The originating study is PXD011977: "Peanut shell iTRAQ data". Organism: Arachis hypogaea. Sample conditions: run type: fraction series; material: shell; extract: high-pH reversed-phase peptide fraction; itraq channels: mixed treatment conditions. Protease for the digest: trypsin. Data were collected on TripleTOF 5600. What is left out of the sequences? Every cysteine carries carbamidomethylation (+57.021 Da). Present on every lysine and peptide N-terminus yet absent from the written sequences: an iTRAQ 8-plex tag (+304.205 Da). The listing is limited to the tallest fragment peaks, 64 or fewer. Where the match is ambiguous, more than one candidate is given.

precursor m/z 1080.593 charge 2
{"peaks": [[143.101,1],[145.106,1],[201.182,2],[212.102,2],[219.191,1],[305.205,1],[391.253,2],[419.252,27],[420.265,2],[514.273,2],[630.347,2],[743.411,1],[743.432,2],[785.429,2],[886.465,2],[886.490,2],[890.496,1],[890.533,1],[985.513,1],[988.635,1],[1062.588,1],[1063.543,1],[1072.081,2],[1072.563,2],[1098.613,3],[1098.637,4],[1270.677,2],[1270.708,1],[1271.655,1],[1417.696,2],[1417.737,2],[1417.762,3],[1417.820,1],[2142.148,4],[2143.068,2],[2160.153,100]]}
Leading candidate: NPNLFGDLVTSALGQGPR [0.90]
Modifications: only the fixed ones | Bond coverage: 8 of 17
Fragment ions: y5 = 514.273, y8 = 785.429, y9 = 886.465, y11 = 1098.637, y13 = 1270.677, y14 = 1417.737, b1 = 419.252, b3 = 630.347, b4 = 743.432, b5 = 890.496, a1 = 391.253, precursor-NH3^2 = 1072.081, precursor = 2160.153